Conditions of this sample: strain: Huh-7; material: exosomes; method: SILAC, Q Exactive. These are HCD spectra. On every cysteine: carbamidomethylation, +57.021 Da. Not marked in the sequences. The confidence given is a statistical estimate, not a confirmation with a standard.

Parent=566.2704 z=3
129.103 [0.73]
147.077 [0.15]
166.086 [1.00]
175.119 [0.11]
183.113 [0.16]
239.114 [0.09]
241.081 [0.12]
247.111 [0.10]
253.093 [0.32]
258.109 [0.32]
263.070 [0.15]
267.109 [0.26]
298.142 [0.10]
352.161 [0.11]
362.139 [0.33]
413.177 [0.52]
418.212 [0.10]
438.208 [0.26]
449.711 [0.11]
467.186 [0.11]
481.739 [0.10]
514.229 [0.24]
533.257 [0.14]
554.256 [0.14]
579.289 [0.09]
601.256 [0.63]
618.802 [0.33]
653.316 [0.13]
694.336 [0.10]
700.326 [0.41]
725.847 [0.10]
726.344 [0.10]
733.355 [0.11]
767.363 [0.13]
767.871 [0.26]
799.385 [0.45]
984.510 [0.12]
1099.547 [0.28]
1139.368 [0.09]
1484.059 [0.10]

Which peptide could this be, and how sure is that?
VM(+15.99)DVHDGKVVSTHEQ, probability 99%

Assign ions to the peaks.
y(1) 147.077, y(3) 413.177, y(4) 514.229, y(5) 601.256, y(6) 700.326, y(7) 799.385, y(9) 984.510, y(10) 1099.547, y(11)++ 618.802, y(13)++ 725.847, b(2) 247.111, b(3) 362.139, b(8)++ 449.711, y(2)-H2O 258.109, b(2)-CH4SO 183.113, b(3)-CH4SO 298.142, b(14)-NH3++ 767.363, int TH 239.114, int HD 253.093, int M(+15.99)D 263.070, int HE 267.109, int DVH 352.161, int HDGK 438.208, int DVHD 467.186, y(13)++ isotope 726.344

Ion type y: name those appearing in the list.
y1, y3, y4, y5, y6, y7, y9, y10, y11 and y13.